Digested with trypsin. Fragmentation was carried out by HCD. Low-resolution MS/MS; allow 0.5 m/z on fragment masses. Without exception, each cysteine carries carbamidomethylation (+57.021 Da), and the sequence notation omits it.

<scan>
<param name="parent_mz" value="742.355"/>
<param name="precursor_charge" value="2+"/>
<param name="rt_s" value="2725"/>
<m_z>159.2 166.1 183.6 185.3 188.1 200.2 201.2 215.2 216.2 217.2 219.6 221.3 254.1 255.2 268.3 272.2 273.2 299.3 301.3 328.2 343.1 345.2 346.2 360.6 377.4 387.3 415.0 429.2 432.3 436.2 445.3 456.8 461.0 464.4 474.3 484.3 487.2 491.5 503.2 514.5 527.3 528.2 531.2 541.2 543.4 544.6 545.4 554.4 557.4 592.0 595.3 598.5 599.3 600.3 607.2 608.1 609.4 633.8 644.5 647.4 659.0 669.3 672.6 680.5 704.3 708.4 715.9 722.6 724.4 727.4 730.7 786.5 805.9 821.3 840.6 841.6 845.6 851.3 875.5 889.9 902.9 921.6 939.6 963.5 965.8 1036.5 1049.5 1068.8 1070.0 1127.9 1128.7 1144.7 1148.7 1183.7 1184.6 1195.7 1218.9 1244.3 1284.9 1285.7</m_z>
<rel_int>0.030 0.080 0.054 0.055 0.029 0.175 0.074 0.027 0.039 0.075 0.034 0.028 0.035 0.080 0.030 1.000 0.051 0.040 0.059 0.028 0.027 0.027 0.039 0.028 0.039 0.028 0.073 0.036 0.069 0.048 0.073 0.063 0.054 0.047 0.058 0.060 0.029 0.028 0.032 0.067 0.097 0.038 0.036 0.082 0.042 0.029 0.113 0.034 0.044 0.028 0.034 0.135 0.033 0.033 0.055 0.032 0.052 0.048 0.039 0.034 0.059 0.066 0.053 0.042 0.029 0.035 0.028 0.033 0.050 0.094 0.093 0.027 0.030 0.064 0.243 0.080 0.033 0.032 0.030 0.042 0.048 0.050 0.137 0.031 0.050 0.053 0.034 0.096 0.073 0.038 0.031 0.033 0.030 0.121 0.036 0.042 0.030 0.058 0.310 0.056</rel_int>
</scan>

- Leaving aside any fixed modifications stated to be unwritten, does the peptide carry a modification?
  Negative.

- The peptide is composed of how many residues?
  A total of 13 residues.

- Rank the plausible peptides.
  * AQTDEVLENPDPR (0.99)

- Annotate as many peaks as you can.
  200.2 b2
272.2 y2
301.3 b3
387.3 y3
484.3 y4
527.3 b5-H2O
528.2 b5-H2O iso1
545.4 b5
598.5 y5
599.3 y5 iso1
644.5 b6
727.4 y6
840.6 y7
841.6 y7 iso1
921.6 y8-H2O
939.6 y8
1068.8 y9
1070.0 y9 iso1
1183.7 y10
1184.6 y10 iso1
1195.7 b11-NH3
1284.9 y11
1285.7 y11 iso1

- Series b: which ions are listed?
  b2, b3, b5 and b6.